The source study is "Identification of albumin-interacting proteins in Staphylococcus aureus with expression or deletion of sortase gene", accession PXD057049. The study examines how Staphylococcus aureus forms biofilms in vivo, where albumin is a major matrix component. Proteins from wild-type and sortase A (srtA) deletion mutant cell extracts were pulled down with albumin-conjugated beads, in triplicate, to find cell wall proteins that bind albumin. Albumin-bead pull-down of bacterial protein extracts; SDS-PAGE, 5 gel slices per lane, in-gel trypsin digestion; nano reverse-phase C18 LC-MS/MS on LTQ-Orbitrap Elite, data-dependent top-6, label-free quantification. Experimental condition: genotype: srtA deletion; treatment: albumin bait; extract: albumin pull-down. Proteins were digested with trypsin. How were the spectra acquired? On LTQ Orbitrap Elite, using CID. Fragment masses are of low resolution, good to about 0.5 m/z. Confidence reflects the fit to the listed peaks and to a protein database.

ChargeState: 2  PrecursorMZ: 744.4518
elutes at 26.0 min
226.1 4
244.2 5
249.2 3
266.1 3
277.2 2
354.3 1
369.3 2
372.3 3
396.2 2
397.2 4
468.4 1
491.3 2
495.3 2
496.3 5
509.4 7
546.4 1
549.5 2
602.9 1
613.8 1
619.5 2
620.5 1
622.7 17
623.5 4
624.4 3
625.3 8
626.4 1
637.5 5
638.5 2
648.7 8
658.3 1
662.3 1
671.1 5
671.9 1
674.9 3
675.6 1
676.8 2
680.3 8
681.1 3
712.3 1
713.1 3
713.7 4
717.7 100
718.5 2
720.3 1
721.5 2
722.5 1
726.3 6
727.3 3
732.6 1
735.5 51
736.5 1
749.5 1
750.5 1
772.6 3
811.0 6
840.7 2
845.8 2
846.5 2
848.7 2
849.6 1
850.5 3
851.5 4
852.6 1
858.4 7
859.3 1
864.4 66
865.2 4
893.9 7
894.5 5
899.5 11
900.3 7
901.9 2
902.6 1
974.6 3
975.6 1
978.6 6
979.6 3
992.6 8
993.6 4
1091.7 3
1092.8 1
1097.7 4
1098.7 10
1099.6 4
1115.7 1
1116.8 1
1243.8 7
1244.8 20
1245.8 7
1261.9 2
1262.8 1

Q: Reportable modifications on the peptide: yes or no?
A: Yes, the following: cyclisation to pyroglutamate on the N-terminus.

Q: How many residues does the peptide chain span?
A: The peptide is 13 residues long.

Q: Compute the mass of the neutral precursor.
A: By the relation M = (m/z − 1.00728) × 2, M is 1486.889 Da.

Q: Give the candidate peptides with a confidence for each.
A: {"[-17.0265]-QTALVELLKHKPK": "confident"}

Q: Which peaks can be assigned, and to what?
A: 244.2 -> y2; 372.3 -> y3; 509.4 -> y4; 637.5 -> y5; 992.6 -> y8; 1091.7 -> y9; 397.2 -> b4; 496.3 -> b5; 625.3 -> b6; 851.5 -> b8; 979.6 -> b9; 1244.8 -> b11; 622.7 -> b11++; 226.1 -> y2-H2O; 846.5 -> y7-NH3; 974.6 -> y8-H2O; 680.3 -> y12-H2O++; 266.1 -> b3-H2O; 1098.7 -> b10-H2O; 369.3 -> a4; 735.5 -> prec-H2O++; 626.4 -> b6 isotope; 638.5 -> y5 isotope; 852.6 -> b8 isotope; 993.6 -> y8 isotope; 1092.8 -> y9 isotope; 1245.8 -> b11 isotope

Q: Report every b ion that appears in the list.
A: b4, b5, b6, b8, b9 and b11.